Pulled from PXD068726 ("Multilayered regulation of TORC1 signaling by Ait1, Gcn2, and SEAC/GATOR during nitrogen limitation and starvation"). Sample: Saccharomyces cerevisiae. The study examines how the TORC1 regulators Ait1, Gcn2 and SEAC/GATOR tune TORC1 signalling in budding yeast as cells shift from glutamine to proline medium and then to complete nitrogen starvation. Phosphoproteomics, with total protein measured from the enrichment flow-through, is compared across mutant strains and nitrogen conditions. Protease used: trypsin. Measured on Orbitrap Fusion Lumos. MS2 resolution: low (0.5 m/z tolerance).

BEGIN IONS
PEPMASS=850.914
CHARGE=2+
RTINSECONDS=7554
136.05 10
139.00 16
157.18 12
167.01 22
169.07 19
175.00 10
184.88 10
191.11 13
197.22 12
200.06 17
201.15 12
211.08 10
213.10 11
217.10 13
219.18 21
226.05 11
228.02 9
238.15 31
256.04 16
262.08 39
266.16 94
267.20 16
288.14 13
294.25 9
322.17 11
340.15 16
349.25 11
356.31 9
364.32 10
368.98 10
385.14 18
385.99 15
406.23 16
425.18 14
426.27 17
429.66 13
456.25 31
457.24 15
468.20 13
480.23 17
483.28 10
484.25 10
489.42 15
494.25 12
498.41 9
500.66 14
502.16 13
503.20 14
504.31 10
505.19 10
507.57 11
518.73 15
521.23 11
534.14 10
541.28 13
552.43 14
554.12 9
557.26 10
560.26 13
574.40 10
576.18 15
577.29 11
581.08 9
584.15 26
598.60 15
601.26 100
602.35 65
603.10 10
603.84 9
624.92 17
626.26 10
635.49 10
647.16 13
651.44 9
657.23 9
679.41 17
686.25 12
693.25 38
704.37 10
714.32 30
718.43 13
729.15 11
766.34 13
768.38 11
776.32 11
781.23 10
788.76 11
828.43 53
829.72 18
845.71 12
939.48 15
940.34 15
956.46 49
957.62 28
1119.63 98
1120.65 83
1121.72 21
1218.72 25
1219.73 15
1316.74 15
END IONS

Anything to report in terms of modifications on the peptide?
Yes. Mods: phosphorylation on S3.

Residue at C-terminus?
Arginine, written R.

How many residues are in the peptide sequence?
14 residues in total.

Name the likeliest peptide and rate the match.
AFS(+79.97)PVYQNIPLESR (99%)

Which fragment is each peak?
136.05	immonium Y
175.00	y1
191.11	a2
219.18	b2
262.08	y2
288.14	b3-H3PO4
385.14	b4-H3PO4
483.28	b4
484.25	b5-H3PO4
554.12	a5
560.26	y9 2+
601.26	y5
714.32	y6
828.43	y7
939.48	y8-NH3
956.46	y8
957.62	y8 isotope
1119.63	y9
1120.65	y9 isotope
1218.72	y10
1219.73	y10 isotope

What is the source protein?
Topoisomerase I damage affected protein 11 (TDA11, P38854), residues 242 to 255.

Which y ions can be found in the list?
y1, y2, y5, y6, y7, y8, y9 and y10.